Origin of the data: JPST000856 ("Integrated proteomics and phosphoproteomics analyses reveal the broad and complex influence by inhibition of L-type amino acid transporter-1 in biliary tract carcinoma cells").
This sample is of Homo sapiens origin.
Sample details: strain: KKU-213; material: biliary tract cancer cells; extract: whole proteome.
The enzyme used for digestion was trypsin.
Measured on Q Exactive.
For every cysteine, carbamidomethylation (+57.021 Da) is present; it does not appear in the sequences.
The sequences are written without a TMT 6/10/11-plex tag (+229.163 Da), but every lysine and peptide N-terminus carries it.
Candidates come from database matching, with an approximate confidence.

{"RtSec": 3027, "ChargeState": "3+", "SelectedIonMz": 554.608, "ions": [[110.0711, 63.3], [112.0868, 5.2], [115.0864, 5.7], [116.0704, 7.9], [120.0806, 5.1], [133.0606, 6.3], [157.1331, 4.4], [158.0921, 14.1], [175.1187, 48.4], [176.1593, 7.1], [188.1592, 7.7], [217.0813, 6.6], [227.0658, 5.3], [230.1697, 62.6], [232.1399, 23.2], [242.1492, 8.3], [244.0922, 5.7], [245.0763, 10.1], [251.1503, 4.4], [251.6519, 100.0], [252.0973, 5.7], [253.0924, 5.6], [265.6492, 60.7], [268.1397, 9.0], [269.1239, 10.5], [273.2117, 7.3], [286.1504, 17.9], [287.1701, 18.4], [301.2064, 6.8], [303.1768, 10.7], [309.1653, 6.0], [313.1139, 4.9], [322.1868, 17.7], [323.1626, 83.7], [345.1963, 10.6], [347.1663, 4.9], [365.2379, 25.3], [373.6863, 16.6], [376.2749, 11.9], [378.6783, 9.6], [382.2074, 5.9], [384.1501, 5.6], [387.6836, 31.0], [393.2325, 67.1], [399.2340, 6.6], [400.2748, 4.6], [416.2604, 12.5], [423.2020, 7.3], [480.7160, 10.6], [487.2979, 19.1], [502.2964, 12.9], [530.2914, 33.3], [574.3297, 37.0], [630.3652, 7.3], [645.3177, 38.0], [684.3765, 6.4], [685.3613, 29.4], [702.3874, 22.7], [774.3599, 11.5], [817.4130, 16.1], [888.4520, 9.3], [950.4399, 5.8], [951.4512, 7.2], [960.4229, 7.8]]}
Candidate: YHDEADQSALQR, confident
Formula: C67[13C]4H109N20[15N]O25
Calculated mass: 1660.8008 Da
Bond coverage: 11 of 11
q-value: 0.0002
Order taken from the database: none
Fragment assignments:
- 110.0711: imm. H
- 112.0868: imm. R-NH3
- 158.0921: y1-NH3
- 175.1187: y1
- 217.0813: int(DE-CO)
- 227.0658: int(DE-H2O)
- 230.1697: intact tag
- 242.1492: int(LQ)
- 244.0922: int(DQ)
- 245.0763: int(DE)
- 253.0924: int(HD)
- 265.6492: b2++
- 286.1504: y2-NH3
- 303.1768: y2
- 323.1626: b3++
- 365.2379: a1
- 378.6783: b4-H2O++
- 387.6836: b4++
- 393.2325: b1
- 399.2340: y3-NH3
- 416.2604: y3
- 423.2020: b5++
- 480.7160: b6++
- 487.2979: y4
- 502.2964: a2
- 530.2914: b2
- 574.3297: y5
- 645.3177: b3
- 684.3765: y6-H2O
- 685.3613: y6-NH3
- 702.3874: y6
- 774.3599: b4
- 817.4130: y7
- 888.4520: y8
- 960.4229: b6